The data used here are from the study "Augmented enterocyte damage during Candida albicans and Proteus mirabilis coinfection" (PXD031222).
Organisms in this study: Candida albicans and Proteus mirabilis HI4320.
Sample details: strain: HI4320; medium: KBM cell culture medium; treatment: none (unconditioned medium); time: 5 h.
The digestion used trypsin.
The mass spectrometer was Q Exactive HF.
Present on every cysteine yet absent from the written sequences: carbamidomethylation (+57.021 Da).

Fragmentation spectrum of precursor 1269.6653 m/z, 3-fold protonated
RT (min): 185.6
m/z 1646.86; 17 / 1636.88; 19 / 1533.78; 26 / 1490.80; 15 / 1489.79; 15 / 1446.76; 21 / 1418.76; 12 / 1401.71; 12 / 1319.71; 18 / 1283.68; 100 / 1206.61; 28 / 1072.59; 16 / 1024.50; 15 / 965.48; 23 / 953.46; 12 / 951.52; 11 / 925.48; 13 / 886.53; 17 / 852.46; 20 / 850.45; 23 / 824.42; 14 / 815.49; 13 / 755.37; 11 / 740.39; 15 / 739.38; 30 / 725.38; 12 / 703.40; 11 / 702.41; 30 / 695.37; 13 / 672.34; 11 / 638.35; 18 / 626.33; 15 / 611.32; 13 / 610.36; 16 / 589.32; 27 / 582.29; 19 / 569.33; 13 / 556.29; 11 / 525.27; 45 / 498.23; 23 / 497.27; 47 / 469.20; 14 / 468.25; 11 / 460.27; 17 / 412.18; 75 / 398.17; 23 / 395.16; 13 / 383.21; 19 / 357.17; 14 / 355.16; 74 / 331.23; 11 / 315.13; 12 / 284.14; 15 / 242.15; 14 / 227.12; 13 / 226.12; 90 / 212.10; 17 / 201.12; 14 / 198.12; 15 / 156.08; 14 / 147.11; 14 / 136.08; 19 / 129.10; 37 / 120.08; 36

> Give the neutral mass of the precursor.
3805.974 Da, calculated as (m/z − 1.00728) × 3.

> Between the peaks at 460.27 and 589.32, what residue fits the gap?
Subtraction gives 129.05, which matches the residue mass of glutamate (E) (129.04).

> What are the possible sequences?
(pyro)-QEVKPWVDLQIVAFPQEGILSYPNGEALLEEALK
ID confidence: 0.99
Could also be: none found

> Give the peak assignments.
147.11,y1
331.23,y3
460.27,y4
589.32,y5
702.41,y6
815.49,y7
886.53,y8
1072.59,y10
1283.68,y12
1446.76,y13
1533.78,y14
1646.86,y15
468.25,b4
850.45,b7
965.48,b8
1206.61,b10
1319.71,b11
1418.76,b12
1489.79,b13
1636.88,b14
129.10,y1-H2O
315.13,int. QEG
355.16,int. PQE
357.17,int. DLQ
383.21,int. PWV
398.17,int. PNGE
412.18,int. PQEG
525.27,int. PQEGI
582.29,int. PNGEAL
611.32,int. PWVDL
638.35,int. PQEGIL
739.38,int. PWVDLQ
120.08,F immonium
136.08,Y immonium
1490.80,b13 13C

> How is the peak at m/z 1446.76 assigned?
What appears at m/z 1446.76 is y13, namely the last 13 residues (YPNGEALLEEALK), charge 1+.

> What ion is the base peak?
m/z 1283.68 is assigned as y12, that is, the last 12 residues (PNGEALLEEALK), charge 1+.